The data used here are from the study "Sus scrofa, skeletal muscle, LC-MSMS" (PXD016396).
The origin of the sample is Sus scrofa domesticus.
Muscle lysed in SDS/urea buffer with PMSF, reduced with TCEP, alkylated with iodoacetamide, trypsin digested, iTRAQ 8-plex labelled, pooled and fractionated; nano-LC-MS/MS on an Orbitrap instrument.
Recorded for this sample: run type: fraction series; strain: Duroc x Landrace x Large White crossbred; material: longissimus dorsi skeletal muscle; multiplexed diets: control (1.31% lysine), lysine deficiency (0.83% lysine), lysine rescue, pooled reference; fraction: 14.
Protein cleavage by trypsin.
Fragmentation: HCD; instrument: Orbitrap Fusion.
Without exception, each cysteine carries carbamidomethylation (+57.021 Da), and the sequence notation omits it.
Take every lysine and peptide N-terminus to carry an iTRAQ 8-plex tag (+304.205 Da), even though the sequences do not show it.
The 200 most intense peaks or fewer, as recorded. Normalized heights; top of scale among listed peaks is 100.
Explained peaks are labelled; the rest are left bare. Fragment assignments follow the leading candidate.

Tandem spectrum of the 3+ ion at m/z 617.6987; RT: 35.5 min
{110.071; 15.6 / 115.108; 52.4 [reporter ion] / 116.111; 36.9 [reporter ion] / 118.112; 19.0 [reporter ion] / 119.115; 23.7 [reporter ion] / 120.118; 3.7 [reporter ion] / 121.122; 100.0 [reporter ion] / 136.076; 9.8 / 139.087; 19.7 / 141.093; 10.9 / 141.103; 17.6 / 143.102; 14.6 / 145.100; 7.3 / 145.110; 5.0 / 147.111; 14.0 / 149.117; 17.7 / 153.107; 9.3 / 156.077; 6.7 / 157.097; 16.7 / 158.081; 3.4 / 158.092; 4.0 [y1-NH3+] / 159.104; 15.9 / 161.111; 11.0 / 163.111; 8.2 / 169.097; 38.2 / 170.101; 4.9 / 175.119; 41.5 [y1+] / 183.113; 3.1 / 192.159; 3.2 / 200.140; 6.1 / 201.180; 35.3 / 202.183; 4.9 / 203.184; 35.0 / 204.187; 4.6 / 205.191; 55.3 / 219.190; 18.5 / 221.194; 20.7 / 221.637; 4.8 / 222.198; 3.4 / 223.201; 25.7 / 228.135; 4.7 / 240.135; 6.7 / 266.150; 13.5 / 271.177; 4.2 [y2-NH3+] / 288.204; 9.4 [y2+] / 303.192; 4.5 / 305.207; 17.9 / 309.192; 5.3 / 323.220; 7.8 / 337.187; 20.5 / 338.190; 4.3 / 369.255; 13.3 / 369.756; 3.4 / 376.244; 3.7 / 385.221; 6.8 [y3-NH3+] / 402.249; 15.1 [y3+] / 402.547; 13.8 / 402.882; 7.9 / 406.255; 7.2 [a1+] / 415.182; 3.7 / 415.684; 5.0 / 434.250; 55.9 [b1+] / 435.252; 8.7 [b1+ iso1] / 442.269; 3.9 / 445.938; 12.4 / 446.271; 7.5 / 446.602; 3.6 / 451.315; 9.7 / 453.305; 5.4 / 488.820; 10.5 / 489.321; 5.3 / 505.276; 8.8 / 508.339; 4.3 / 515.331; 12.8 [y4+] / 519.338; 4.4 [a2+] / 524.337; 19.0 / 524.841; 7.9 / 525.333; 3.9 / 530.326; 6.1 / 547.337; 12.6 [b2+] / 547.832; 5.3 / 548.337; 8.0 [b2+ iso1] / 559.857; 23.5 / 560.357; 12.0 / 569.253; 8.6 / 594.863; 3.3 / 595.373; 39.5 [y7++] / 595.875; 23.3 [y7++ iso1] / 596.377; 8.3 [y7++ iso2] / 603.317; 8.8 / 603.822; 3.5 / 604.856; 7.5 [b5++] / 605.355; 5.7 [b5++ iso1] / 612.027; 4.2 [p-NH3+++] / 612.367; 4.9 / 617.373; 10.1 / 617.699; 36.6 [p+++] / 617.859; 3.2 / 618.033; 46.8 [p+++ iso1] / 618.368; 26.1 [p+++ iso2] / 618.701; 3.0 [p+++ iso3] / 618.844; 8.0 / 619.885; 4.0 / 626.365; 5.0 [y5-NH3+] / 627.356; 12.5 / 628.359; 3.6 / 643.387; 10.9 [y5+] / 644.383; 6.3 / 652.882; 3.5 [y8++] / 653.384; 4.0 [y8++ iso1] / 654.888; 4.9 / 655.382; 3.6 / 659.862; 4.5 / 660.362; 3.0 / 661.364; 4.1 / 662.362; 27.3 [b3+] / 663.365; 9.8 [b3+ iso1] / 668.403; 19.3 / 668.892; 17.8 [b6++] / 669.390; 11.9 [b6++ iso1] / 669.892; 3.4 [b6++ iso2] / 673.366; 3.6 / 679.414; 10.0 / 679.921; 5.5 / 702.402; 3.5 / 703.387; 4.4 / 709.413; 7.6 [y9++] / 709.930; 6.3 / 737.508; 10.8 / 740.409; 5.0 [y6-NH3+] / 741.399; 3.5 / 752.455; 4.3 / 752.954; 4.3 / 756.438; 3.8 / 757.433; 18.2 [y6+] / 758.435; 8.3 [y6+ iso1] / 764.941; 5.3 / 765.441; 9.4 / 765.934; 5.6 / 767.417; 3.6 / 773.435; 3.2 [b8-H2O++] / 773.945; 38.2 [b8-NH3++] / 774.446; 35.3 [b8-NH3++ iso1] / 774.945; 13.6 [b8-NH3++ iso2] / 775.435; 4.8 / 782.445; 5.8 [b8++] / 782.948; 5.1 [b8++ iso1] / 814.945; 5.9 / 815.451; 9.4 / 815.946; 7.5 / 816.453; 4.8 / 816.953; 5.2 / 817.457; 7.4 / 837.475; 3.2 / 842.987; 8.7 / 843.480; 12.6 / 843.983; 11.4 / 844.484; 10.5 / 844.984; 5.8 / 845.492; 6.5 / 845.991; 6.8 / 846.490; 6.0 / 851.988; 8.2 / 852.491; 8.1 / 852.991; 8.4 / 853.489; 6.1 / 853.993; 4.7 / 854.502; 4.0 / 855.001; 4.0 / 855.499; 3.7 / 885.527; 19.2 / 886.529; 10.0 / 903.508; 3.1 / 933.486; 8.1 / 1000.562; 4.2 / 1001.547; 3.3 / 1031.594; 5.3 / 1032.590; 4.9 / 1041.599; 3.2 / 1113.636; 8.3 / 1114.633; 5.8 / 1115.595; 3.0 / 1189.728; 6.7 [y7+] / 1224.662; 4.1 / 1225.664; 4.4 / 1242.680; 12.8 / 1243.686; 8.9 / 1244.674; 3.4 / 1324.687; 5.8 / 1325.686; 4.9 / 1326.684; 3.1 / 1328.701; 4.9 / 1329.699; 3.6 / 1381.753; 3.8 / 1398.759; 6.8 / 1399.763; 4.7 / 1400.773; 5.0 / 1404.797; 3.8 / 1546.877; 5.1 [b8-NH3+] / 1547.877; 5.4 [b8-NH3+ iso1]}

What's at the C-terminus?
Arginine, i.e. R.

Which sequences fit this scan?
EIDKNQINIR (confidence 99%)

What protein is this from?
Myosin-binding protein C, slow-type (MYBPC1, A0A4X1T308), residues 954 to 963; number of other genes with the same peptide: 10.

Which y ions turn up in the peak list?
y1, y2, y3, y4, y5, y6, y7, y8 and y9.

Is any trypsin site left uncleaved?
1 in total, after K4.

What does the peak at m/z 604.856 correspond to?
m/z 604.856 corresponds to b5++, i.e. the first 5 residues (EIDKN), charge 2+.